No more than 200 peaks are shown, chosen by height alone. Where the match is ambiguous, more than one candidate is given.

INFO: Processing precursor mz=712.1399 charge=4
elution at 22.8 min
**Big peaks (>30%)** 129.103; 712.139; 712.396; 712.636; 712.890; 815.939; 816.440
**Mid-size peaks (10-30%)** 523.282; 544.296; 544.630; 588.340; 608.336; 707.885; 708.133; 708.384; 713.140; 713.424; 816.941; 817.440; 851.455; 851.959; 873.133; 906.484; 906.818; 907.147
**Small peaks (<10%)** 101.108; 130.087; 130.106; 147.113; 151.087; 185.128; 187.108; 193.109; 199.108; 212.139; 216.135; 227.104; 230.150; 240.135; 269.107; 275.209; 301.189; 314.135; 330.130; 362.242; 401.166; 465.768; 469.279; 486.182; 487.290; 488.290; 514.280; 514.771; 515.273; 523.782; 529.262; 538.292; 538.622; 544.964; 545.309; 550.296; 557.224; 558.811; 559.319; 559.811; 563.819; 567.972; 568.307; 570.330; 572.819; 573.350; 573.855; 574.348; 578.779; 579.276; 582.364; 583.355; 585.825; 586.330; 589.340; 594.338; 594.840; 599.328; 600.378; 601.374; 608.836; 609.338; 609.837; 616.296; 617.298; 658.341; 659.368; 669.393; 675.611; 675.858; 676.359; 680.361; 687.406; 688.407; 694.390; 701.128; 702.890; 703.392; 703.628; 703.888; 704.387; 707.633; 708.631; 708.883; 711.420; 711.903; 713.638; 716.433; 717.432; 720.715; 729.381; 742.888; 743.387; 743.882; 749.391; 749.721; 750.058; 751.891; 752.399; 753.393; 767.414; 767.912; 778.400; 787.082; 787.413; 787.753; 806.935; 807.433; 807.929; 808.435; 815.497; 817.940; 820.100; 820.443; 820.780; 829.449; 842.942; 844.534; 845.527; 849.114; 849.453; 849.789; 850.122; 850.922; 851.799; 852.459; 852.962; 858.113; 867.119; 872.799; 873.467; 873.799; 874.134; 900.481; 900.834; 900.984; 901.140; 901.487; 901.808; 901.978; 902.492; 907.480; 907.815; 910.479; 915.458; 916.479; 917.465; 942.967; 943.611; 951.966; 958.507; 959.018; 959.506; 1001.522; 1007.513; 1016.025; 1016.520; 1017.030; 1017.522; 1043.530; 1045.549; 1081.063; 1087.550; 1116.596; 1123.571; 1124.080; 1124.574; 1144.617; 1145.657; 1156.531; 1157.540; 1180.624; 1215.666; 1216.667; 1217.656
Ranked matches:
1. KTASVLSKDDVAPESGDTTVKKPESKK [confident]
Modified residues: none
Elemental formula: C121H209N33O45
Error: +7.9 ppm
Matched intensity: 72%
From protein: Ribosomal L1 domain-containing protein 1 (RSL1D1, O76021)
Protein positions: 311-337
Neutral mass: 2844.530 Da
Residues whose order the peaks leave open: G16-D17, P23-E24
Peak labels:
- 712.40: precursor^4 iso1
- 815.94: y15^2
- 816.44: y15^2 iso1
- 129.10: y1-18
- 712.14: precursor^4
- 816.94: y15^2 iso2
- 851.96: y16^2 iso1
- 851.46: y16^2
- 906.82: y26^3 iso1
- 708.13: precursor-17^4 iso1
- 907.15: y26^3 iso2
- 544.30: y15^3
- 708.38: precursor-17^4 iso2
- 544.63: y15^3 iso1
- 608.34: b12^2
- 873.13: y25^3 iso1
- 707.89: precursor-17^4
- 906.48: y26^3
- 817.44: y15^2 iso3
- 588.34: y5
- 523.28: b10^2
- 852.46: y16^2 iso2
- 707.63: precursor-18^4
- 703.39: y13^2 iso1
- 544.96: y15^3 iso2
- 907.48: y26^3 iso3
- 702.89: y13^2
- 873.47: y25^3 iso2
- 600.38: b6
- 872.80: y25^3
- 1215.67: b12
- 487.29: b5
- 608.84: b12^2 iso1
- 900.48: b26^3
- 708.63: precursor-17^4 iso3
- 523.78: b10^2 iso1
- 716.43: y6
- 573.35: y10^2
- 1016.52: y19^2 iso1
- 1216.67: b12 iso1
- 1016.03: y19^2
- 844.53: y7
- 806.94: y15-18^2
- 849.45: y24^3 iso1
- 807.43: y15-18^2 iso1
- 1017.03: y19^2 iso2
- 147.11: y1
- 572.82: b11^2
- 362.24: y3
- 703.89: y13^2 iso2
- 687.41: b7
- 216.14: SK internal
- 227.10: PE internal
- 852.96: y16^2 iso3
- 767.41: y14^2
- 959.02: y18^2 iso1
- 486.18: PESGD internal
- 199.11: PE-28 internal
- 589.34: y5 iso1
- 573.86: y10^2 iso1
- 767.91: y14^2 iso1
- 958.51: y18^2
- 787.41: y22^3 iso1
- 230.15: b2
- 130.09: y1-17
- 873.80: y25^3 iso3
- 609.34: b12^2 iso2
- 787.08: y22^3
- 301.19: b3
- 567.97: y16^3
- 465.77: b9^2
- 704.39: y13^2 iso3
- 599.33: b12-18^2
- 849.79: y24^3 iso2
- 1045.55: b10
- 330.13: DDV internal
- 514.77: b10-17^2
- 669.39: b7-18
- 469.28: b5-18
- 849.11: y24^3
- 568.31: y16^3 iso1
- 815.50: b8
- 1124.57: y21^2 iso2
- 582.36: b6-18
- 717.43: y6 iso1
- 659.37: y12^2
- 850.12: y24^3 iso3
- 850.92: b17^2
- 130.11: y1-18 iso1
- 749.72: y21^3 iso1
- 514.28: b10-18^2
- 807.93: y15-18^2 iso2
- 1144.62: b11
- 1017.52: y19^2 iso3
- 1124.08: y21^2 iso1
- 951.97: b19^2
- 1007.51: y19-17^2
- 787.75: y22^3 iso2
- 314.14: PES internal
- 1123.57: y21^2
- 488.29: b5 iso1
- 563.82: b11-18^2
- 275.21: y2
- 609.84: b12^2 iso3
- 750.06: y21^3 iso2
- 749.39: y21^3
- 101.11: a1
- 842.94: y16-17^2
- 583.36: b6-17
- 401.17: DDVA internal
- 942.97: b19-18^2
- 688.41: b7 iso1
- 820.10: y23^3
- 570.33: y5-18
- 943.61: y8
- 212.14: b2-18
- 753.39: b22^3
- 187.11: SV internal
- 808.44: y15-18^2 iso3
- 515.27: b10-17^2 iso1

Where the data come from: The sample was prepared from Homo sapiens. The sample: extract: whole proteome; method: triplex SILAC (light/medium/heavy), basic reversed-phase fractionation, Q Exactive; silac mix: light DMSO, medium lenalidomide 1 uM, heavy lenalidomide 10 uM; fraction: 15. Digest: trypsin. Precursors were fragmented using HCD.